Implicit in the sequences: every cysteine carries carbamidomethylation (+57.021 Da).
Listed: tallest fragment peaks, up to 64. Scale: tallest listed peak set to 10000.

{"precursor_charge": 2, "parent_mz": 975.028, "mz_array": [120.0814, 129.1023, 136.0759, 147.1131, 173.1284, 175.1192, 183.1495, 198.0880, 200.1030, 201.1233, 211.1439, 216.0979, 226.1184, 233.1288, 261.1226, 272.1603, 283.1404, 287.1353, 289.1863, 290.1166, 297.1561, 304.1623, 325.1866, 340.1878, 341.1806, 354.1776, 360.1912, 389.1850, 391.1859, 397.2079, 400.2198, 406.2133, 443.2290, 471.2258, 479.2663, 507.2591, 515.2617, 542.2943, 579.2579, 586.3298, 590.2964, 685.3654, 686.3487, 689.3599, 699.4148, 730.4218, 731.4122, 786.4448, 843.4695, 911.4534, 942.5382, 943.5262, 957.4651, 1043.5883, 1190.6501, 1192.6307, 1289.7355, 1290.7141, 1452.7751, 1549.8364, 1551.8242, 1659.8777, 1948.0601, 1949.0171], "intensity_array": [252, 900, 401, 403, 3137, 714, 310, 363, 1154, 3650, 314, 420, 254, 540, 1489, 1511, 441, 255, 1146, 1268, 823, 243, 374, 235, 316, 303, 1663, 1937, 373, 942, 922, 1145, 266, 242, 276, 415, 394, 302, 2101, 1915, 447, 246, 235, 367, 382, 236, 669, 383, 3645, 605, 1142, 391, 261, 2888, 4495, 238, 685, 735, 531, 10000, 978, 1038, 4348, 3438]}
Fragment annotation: 120.0814 is immonium F, 136.0759 is immonium Y, 173.1284 is a2, 175.1192 is y1, 183.1495 is internal-LP-CO, 200.1030 is internal-AQ, 201.1233 is b2, 211.1439 is internal-LP, 226.1184 is internal-QP, 233.1288 is internal-PY-CO, 261.1226 is internal-PY, 272.1603 is b3, 287.1353 is y2-NH3, 297.1561 is internal-AQP, 304.1623 is y2, 360.1912 is internal-PYV, 389.1850 is internal-QPY, 400.2198 is b4, 479.2663 is b5-H2O, 507.2591 is internal-PYVF, 586.3298 is y5, 699.4148 is y6, 786.4448 is y7, 843.4695 is y8, 942.5382 is y9, 1043.5883 is y10, 1190.6501 is y11, 1452.7751 is y13, 1549.8364 is y14, 1659.8777 is y15-H2O
Likeliest peptide: SIAQPYVFTVGSLPGKER [very strong]
Modified residues: none
Explained intensity: 64%
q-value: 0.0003
Source protein: peptidylprolyl isomerase (LOC100831262, I1HWE4)
Protein positions: 134-151
Taxon: Brachypodium distachyon
Measured neutral mass: 1948.041 Da
Order not fixed by the main ion series: S1-I2, Y6-V7, P14-K16

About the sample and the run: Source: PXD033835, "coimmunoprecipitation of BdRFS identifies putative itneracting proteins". This one is from Brachypodium distachyon. Experimental condition: material: leaf; health: healthy; extract: co-immunoprecipitation eluate, in-gel trypsin digest. The peptides result from digestion with trypsin. Spectra were acquired on Q Exactive HF. Multiply charged fragments may be listed at their singly charged m/z, since the data were charge-deconvoluted.